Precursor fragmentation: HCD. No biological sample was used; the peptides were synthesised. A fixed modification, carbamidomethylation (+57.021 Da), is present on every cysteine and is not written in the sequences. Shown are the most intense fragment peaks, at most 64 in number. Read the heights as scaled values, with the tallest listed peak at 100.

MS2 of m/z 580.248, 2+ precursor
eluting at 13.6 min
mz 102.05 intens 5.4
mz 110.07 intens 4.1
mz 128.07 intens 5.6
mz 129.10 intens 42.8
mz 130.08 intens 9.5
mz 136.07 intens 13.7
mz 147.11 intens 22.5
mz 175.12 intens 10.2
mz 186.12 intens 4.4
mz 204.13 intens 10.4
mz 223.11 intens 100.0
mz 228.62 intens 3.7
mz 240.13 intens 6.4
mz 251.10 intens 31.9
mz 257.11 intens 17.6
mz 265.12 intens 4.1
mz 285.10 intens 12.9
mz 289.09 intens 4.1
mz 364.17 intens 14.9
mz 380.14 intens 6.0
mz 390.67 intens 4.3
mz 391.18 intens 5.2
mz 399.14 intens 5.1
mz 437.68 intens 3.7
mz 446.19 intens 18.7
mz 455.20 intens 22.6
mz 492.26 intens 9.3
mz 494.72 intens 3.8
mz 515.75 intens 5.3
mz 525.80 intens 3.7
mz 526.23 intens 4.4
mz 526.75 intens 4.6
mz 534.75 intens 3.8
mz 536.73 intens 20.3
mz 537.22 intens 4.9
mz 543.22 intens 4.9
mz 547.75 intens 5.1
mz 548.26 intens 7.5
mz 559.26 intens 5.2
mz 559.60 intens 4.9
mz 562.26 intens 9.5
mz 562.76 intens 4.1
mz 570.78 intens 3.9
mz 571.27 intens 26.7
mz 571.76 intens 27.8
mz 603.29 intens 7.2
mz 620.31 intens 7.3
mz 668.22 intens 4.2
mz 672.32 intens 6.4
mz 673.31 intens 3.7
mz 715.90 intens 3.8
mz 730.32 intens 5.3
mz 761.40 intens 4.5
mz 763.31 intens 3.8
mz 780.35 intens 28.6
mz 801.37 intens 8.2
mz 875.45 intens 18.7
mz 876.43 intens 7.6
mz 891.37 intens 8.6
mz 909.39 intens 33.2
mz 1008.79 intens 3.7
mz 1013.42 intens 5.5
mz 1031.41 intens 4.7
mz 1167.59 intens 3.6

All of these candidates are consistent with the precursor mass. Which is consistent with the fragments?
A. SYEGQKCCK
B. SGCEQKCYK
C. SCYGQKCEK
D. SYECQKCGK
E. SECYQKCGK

SYECQKCGK, labeled D.

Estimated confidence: confident
Annotation: {"E immonium": 102.05, "y1-H2O": 129.10, "y1-NH3": 130.08, "Y immonium": 136.07, "y1": 147.11, "y2-H2O": 186.12, "y2": 204.13, "a2": 223.11, "b2": 251.10, "int(CQ)": 289.09, "y3": 364.17, "b3": 380.14, "y6++": 390.67, "y7-H2O++": 446.19, "y7++": 455.20, "y4": 492.26, "y8++": 536.73, "y5-NH3": 603.29, "y5": 620.31, "b5": 668.22, "y6-NH3": 763.31, "y6": 780.35, "y7-H2O": 891.37, "y7": 909.39}